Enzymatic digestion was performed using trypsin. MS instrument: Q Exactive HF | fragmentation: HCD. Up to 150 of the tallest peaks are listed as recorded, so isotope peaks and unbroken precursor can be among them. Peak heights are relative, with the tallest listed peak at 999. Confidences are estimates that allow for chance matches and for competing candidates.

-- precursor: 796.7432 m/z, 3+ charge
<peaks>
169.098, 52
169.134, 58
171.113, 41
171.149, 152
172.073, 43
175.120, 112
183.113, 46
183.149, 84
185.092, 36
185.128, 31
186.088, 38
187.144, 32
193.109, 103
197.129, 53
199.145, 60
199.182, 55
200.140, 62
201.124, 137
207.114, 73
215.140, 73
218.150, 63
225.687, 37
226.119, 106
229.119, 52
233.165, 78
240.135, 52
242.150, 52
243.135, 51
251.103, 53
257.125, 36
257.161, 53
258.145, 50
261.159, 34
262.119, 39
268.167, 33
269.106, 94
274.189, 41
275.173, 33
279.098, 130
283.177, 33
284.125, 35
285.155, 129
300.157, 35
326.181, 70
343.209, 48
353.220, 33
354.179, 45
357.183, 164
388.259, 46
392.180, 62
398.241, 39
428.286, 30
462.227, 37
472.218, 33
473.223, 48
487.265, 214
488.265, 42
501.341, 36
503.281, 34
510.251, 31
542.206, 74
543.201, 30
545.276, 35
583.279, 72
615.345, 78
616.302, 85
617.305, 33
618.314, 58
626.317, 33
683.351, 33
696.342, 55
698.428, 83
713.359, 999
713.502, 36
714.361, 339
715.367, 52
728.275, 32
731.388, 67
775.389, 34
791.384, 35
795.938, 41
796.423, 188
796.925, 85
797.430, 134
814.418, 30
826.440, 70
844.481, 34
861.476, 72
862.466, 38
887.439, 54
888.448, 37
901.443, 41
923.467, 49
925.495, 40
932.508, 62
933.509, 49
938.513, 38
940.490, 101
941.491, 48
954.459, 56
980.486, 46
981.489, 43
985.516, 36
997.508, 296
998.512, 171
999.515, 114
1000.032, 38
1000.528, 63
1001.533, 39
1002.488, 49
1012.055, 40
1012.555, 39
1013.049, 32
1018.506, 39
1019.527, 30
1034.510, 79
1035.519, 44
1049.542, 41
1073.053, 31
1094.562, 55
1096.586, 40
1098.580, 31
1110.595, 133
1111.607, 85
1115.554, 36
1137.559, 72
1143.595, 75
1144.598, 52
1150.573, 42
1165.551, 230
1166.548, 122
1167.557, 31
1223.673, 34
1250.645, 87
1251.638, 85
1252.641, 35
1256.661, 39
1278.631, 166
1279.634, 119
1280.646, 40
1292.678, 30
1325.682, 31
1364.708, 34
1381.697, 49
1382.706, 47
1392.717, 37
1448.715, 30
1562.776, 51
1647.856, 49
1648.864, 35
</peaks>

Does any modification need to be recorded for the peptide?
Modifications to report: none.

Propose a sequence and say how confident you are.
YDLFGGRGPAMIIGNLPEGSPAR [0.99]

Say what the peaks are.
169.098 (internal PA), 171.113 (internal IG), 172.073 (internal GN), 175.120 (y1), 185.092 (internal SP), 201.124 (internal DL-28), 207.114 (y4-17^2), 226.119 (internal GPA), 229.119 (internal DL), 233.165 (internal LF-28), 251.103 (a2), 261.159 (internal LF), 262.119 (internal FGG), 279.098 (b2), 284.125 (internal PEG), 285.155 (internal IGN), 326.181 (y3-17), 343.209 (y3), 357.183 (y7^2), 392.180 (b3), 398.241 (internal IIGN), 462.227 (y9-17^2), 487.265 (y5), 488.265 (y5 iso1), 583.279 (b11^2), 616.302 (y6), 617.305 (y6 iso1), 696.342 (y7-17), 713.359 (y7), 714.361 (y7 iso1), 715.367 (y7 iso2), 791.384 (b7-18), 826.440 (y8), 923.467 (y9-17), 925.495 (y19^2), 940.490 (y9), 941.491 (y9 iso1), 980.486 (y10-17), 981.489 (y10-17 iso1), 997.508 (y10), 998.512 (y10 iso1), 999.515 (y10 iso2), 1034.510 (b10), 1035.519 (b10 iso1), 1110.595 (y11), 1111.607 (y11 iso1), 1137.559 (a11), 1165.551 (b11), 1166.548 (b11 iso1), 1167.557 (b11 iso2), 1223.673 (y12), 1250.645 (a12), 1251.638 (a12 iso1), 1252.641 (a12 iso2), 1278.631 (b12), 1279.634 (b12 iso1), 1280.646 (b12 iso2), 1448.715 (b14), 1562.776 (b15)

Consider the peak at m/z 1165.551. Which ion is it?
Ion b11 is the peak at m/z 1165.551: the first 11 residues (YDLFGGRGPAM), charge 1+.